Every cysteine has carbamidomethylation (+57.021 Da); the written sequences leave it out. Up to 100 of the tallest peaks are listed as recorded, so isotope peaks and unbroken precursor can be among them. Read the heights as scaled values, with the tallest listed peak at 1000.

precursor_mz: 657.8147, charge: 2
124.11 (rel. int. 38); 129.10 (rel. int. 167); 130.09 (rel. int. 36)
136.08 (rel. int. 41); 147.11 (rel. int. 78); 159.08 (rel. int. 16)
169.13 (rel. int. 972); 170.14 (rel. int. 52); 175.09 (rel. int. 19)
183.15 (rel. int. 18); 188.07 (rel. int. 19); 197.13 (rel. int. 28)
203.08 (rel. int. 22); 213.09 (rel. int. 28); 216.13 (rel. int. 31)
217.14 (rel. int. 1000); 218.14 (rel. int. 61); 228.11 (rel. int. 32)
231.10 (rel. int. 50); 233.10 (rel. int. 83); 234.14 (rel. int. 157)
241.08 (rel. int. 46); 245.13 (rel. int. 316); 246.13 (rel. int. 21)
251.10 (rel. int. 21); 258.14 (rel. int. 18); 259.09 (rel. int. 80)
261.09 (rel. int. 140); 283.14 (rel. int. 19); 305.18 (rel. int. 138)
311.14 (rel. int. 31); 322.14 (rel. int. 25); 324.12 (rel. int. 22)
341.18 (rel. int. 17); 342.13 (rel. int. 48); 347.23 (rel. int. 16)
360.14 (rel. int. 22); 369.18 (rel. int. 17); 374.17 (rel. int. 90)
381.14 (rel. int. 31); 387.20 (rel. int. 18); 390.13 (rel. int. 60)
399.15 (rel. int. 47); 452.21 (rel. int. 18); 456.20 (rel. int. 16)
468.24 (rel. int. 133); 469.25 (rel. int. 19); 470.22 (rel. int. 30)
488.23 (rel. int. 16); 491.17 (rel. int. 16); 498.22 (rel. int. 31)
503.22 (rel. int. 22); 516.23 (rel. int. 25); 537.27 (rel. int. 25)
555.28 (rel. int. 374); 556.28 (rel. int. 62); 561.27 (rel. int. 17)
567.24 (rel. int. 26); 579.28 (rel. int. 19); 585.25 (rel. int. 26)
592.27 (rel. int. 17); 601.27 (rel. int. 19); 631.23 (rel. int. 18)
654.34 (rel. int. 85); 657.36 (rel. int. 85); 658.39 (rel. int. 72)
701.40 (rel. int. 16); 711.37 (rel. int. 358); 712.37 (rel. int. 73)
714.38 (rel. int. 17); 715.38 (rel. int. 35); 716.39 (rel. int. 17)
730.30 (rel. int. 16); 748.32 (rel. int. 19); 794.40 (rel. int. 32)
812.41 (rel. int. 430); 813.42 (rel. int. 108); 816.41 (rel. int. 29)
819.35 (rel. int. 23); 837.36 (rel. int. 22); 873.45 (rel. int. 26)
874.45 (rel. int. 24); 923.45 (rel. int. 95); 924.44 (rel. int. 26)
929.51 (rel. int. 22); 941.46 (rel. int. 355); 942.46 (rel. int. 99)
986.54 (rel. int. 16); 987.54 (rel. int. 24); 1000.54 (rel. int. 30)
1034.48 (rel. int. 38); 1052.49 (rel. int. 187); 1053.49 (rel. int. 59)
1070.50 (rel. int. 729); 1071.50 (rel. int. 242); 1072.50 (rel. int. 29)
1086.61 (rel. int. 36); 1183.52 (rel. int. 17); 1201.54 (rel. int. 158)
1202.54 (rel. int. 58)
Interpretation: LMEETGVSYASK (confidence 99%)
Modified residues: none
Elemental formula: C56H91N13O21S
Calculated mass: 1313.6173 Da
Mass error: -1.9 ppm
Matched intensity: 74%
Backbone bonds with an ion: 11 of 11
Fragment annotation: 129.10 [y1-H2O], 130.09 [y1-NH3], 136.08 [Y immonium], 147.11 [y1], 159.08 [internal-TG], 213.09 [internal-ET-H2O], 216.13 [y2-H2O], 217.14 [a2], 218.14 [a2 isotope], 231.10 [internal-ET], 233.10 [internal-ME-CO], 234.14 [y2], 241.08 [internal-EE-H2O], 245.13 [b2], 246.13 [b2 isotope], 251.10 [internal-SY], 258.14 [internal-TGV], 259.09 [internal-EE], 261.09 [internal-ME], 305.18 [y3], 322.14 [internal-SYA], 342.13 [internal-EET-H2O], 360.14 [internal-EET], 374.17 [b3], 390.13 [internal-MEE], 468.24 [y4], 469.25 [y4 isotope], 503.22 [b4], 537.27 [y5-H2O], 555.28 [y5], 556.28 [y5 isotope], 592.27 [y11-H2O++], 654.34 [y6], 711.37 [y7], 712.37 [y7 isotope], 794.40 [y8-H2O], 812.41 [y8], 813.42 [y8 isotope], 923.45 [y9-H2O], 924.44 [y9-NH3], 941.46 [y9], 942.46 [y9 isotope], 1052.49 [y10-H2O], 1053.49 [y10-H2O isotope], 1070.50 [y10], 1071.50 [y10 isotope], 1072.50 [y10 2nd isotope], 1183.52 [y11-H2O], 1201.54 [y11], 1202.54 [y11 isotope]

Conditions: Protein cleavage by trypsin. The instrument was Q Exactive HF, and the fragmentation method was HCD.